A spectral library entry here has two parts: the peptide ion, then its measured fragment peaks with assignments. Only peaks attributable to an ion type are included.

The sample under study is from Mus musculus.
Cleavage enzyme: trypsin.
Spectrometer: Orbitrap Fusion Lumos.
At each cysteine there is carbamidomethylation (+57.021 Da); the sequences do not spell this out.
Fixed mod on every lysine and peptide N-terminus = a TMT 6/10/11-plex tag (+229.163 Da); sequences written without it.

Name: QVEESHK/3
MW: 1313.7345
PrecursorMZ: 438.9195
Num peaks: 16
230.171 100 intact tag
257.172 20 y2^2+
300.688 3 y3^2+
330.235 10 a1
358.230 39 b1
376.277 89 y1
429.303 8 a2
457.298 28 b2
513.336 10 y2
558.346 8 a3
586.341 24 b3
600.366 6 y3
687.389 8 a4
715.384 16 b4
774.421 4 a5
802.417 5 b5
Confidence: confident

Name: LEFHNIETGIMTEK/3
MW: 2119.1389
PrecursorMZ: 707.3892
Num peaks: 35
120.081 7 immonium F
200.140 9 NI-CO internal
228.135 4 NI internal
230.171 57 intact tag
252.110 6 HN internal
315.260 5 a1
343.255 8 b1
376.277 47 y1
378.717 60 b4^2+
399.179 4 FHN internal
435.738 100 b5^2+
444.303 7 a2
472.298 49 b2
487.308 3 y2-H2O
492.281 13 b6^2+
505.320 22 y2
556.802 10 b7^2+
591.371 17 a3
598.320 5 b8-H2O^2+
598.821 5 b8-H2O^2+ 13C
606.367 36 y3
619.367 92 b3
626.831 3 b9-H2O^2+
627.330 4 b9-H2O^2+ 13C
635.837 3 b9^2+
719.396 3 y4-H2O
728.431 9 a4
737.407 35 y4
756.426 22 b4
850.492 6 y5
870.469 12 b5
907.512 12 y6
1008.560 12 y7
1094.577 3 b7-H2O
1137.603 5 y8
Confidence: confident

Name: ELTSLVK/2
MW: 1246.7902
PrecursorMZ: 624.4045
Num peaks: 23
230.171 100 intact tag
331.219 25 a1
359.214 51 b1
376.277 56 y1
444.303 10 a2
472.298 23 b2
475.345 25 y2
545.350 3 a3
555.336 3 b3-H2O
573.346 20 b3
588.429 13 y3
615.398 6 precursor-H2O^2+
632.383 4 a4
642.367 10 b4-H2O
660.378 32 b4
675.462 19 y4
745.467 9 a5
755.451 10 b5-H2O
773.462 28 b5
776.509 18 y5
844.535 3 a6
872.530 17 b6
889.593 15 y6
Confidence: confident